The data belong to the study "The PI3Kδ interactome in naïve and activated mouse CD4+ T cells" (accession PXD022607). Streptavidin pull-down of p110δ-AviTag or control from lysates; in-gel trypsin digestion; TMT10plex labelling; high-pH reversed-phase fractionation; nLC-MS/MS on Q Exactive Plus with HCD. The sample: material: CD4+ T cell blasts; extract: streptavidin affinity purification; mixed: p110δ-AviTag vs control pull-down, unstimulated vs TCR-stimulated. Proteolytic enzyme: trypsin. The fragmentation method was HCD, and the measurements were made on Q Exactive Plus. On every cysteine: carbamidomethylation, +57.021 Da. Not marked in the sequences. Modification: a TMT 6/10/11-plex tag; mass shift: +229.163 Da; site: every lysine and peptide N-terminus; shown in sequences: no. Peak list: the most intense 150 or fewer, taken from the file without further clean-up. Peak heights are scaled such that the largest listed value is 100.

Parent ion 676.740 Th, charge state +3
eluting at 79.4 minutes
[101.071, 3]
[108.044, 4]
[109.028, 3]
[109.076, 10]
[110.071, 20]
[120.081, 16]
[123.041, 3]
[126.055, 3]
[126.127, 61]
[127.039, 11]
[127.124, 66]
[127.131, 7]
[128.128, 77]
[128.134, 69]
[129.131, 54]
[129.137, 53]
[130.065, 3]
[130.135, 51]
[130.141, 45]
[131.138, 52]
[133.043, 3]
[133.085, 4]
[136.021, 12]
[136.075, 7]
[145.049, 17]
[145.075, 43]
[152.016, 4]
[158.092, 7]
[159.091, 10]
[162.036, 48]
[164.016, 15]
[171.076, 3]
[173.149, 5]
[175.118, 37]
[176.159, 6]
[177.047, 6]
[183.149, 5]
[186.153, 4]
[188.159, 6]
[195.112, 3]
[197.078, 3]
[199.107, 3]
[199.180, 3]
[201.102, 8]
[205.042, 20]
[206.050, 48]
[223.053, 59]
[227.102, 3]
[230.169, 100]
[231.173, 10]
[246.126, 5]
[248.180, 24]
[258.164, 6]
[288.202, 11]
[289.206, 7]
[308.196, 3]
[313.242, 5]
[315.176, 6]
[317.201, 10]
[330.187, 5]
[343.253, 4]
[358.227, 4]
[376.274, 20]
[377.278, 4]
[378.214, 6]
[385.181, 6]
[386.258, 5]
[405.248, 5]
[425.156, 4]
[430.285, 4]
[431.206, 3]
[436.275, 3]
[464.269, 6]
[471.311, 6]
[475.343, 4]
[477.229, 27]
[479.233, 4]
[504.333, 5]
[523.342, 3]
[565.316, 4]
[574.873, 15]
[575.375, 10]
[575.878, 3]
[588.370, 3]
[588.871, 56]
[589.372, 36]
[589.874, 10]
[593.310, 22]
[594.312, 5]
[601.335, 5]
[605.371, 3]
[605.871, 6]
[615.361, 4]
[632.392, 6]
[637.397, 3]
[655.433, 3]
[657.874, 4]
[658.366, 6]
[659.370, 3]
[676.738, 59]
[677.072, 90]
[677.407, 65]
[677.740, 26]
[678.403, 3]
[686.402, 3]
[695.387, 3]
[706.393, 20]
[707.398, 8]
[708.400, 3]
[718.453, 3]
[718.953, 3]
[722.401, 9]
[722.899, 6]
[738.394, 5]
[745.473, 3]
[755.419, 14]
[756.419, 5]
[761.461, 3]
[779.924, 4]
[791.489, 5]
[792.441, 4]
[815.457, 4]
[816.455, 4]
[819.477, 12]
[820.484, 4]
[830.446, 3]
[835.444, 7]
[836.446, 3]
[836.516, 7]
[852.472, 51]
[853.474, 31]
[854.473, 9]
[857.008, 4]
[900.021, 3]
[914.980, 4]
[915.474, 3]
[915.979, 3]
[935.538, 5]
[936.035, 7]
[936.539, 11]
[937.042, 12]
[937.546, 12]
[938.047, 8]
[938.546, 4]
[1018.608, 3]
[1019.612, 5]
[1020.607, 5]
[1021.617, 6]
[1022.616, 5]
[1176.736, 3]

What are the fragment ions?
175.12 y1 +R, 288.20 y2 +L, 658.37 y5 +PIC, 755.42 y6 +P, 378.21 y6++, 852.47 y7 +P, 605.37 y8++ +K, 718.45 y10++ +LL, 317.20 b1 +S, 464.27 b2 +F, 593.31 b3 +E, 706.39 b4 +L, 819.48 b5 +L, 1176.74 b6 +K, 588.87 b6++, 637.40 b7++ +P, 158.09 y1-NH3, 431.21 y3-NH3, 738.39 y6-NH3, 835.44 y7-NH3, 436.28 a2, 565.32 a3, 678.40 a4, 676.74 precursor+++, 308.20 internal PPI, 405.25 internal PPPI, 120.08 Imm-F, 133.04 Imm-C(cam), 230.17 intact tag, 126.13 reporter ion, 127.12 reporter ion, 127.13 reporter ion, 128.13 reporter ion, 128.13 reporter ion, 129.13 reporter ion, 129.14 reporter ion, 130.14 reporter ion, 130.14 reporter ion, 131.14 reporter ion, 231.17 intact tag isotope, 589.37 b6++ isotope, 589.87 b6++ 2nd isotope, 594.31 b3 isotope, 659.37 y5 isotope, 677.07 precursor+++ isotope, 677.41 precursor+++ 2nd isotope, 677.74 precursor+++ 3rd isotope, 707.40 b4 isotope, 708.40 b4 2nd isotope, 718.95 y10++ isotope, 756.42 y6 isotope, 820.48 b5 isotope, 836.45 y7-NH3 isotope, 853.47 y7 isotope, 854.47 y7 2nd isotope

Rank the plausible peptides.
  SFELLKPPPICLR - 99%

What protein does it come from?
Zinc finger protein Aiolos (Ikzf3, O08900), residues 422 to 434.

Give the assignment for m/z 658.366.
That's y5 at m/z 658.366, in other words the last 5 residues (PICLR), charge 1+.